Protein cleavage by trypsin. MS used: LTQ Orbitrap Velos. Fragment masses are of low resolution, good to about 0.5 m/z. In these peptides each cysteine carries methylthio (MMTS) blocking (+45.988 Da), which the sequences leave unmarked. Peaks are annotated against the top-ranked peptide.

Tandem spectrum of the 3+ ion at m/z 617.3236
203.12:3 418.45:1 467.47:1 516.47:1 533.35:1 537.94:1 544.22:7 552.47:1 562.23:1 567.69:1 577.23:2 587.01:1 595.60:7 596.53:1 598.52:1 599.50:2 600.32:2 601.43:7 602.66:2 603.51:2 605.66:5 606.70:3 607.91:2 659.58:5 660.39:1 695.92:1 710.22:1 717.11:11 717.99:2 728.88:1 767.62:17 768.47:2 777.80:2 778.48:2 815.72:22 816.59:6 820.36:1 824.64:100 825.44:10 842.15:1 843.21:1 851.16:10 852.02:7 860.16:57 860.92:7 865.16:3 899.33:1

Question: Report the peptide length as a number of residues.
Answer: A total of 17 residues.

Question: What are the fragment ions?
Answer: 659.58: y12++; 717.11: y13++; 767.62: y14++; 824.64: y15++; 860.16: y16++; 203.12: b2; 815.72: y15-H2O++; 851.16: y16-H2O++

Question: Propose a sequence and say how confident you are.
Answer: MANTDLTGLLSSEELKK
How sure: 99%

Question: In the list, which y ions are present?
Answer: y12, y13, y14, y15 and y16.